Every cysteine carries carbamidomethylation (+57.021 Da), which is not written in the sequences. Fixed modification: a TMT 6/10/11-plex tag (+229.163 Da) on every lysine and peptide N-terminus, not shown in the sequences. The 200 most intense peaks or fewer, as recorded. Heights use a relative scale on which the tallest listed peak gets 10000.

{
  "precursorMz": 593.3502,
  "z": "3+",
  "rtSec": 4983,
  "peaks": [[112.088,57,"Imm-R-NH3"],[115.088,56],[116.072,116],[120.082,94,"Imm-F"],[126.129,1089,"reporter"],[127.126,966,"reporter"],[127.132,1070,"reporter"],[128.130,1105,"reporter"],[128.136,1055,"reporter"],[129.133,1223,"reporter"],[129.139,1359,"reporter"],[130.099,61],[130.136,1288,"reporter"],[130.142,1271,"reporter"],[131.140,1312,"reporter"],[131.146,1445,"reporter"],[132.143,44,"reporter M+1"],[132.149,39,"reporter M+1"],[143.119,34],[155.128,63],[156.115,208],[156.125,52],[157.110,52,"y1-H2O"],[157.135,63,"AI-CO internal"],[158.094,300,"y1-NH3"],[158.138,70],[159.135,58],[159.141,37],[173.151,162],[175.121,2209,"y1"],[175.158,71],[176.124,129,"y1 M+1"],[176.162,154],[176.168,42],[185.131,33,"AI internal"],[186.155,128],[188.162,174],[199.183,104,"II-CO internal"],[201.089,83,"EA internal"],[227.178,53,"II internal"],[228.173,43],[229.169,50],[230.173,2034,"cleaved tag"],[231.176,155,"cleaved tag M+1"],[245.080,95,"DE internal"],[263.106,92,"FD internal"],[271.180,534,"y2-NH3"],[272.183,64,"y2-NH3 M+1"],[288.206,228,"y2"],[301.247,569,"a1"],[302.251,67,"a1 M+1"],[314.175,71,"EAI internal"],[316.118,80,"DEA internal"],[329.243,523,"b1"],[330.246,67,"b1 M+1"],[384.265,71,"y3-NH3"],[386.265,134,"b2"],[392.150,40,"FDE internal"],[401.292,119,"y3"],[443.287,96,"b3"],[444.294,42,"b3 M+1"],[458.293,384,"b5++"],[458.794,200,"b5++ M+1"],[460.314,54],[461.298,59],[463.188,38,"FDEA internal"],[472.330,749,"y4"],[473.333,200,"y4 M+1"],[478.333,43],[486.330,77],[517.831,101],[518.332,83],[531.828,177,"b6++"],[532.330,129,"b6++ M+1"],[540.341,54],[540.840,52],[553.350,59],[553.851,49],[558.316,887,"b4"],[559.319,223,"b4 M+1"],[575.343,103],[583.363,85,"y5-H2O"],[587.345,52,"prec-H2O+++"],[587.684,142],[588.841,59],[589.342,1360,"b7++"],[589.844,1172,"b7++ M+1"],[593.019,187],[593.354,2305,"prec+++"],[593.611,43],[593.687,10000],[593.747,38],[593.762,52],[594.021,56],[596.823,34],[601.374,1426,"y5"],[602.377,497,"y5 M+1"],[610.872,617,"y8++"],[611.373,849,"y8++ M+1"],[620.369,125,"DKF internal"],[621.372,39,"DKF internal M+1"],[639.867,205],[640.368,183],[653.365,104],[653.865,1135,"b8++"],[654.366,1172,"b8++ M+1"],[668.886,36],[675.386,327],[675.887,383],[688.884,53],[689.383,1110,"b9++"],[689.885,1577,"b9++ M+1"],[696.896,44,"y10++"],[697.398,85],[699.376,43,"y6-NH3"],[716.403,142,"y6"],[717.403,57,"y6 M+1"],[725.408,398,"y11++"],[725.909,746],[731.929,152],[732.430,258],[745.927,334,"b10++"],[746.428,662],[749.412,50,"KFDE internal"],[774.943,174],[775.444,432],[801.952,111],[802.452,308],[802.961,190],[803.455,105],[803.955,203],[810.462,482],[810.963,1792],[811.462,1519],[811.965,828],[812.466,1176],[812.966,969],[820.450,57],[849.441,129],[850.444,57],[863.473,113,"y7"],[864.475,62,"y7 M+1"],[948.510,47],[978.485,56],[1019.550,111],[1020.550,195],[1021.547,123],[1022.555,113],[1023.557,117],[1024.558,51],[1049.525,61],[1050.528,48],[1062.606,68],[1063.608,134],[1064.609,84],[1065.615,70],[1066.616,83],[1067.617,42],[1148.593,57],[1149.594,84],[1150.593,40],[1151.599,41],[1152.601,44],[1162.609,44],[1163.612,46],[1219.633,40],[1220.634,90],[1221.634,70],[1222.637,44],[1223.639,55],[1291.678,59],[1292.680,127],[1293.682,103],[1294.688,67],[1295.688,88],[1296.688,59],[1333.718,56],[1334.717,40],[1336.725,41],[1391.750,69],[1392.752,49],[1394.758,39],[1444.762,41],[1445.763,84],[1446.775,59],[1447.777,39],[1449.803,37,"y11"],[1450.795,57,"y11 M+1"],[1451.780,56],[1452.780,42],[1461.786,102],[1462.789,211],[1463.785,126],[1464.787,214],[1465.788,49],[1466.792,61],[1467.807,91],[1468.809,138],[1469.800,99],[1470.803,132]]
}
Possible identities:
  VGGDKFDEAIIR (prob. 99%)
PTMs: only the fixed ones
Mass error: +8.3 ppm
Explained intensity: 58%
Bond coverage: 11 of 11
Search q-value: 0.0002
Protein: Cell shape-determining protein MreB (mreB, B8FZ06)
Protein positions: 178-189
Measured neutral mass: 1777.029 Da

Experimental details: The sample was sourced from Desulfitobacterium hafniense DCB-2. For digestion, trypsin was used. Which instrument and fragmentation? Orbitrap Fusion Lumos and HCD.